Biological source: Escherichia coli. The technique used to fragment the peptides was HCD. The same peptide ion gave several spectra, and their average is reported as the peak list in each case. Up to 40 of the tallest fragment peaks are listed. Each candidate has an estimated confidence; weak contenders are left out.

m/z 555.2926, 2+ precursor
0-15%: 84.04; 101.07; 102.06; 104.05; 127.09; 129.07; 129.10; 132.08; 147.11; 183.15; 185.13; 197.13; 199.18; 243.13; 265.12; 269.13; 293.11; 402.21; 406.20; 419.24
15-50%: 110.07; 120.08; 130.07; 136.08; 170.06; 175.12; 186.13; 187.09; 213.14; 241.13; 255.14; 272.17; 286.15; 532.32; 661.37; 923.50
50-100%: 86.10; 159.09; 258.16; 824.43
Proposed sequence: WVYELFPR - high
Modifications: none | Molecular formula: C56H76N12O12 | Calculated mass: 1108.5706 Da | Backbone bonds with an ion: 7 of 7 | Source protein: High-affinity branched-chain amino acid transport ATP-binding protein LivF (livF, P22731) | Position in protein: 119-126 | Order taken from the database: none
Ions assigned: imm. E-18 = 84.04, imm. L/I = 86.10, imm. E = 102.06, imm. F = 120.08, imm. Y = 136.08, imm. W = 159.09, y1 = 175.12, internal EL = 243.13, y2-17 = 255.14, a2 = 258.16, internal YE-28 = 265.12, y2 = 272.17, b2 = 286.15, internal YE = 293.11, y3-17 = 402.21, internal YEL = 406.20, y3 = 419.24, y4 = 532.32, y5 = 661.37, y6 = 824.43, y7 = 923.50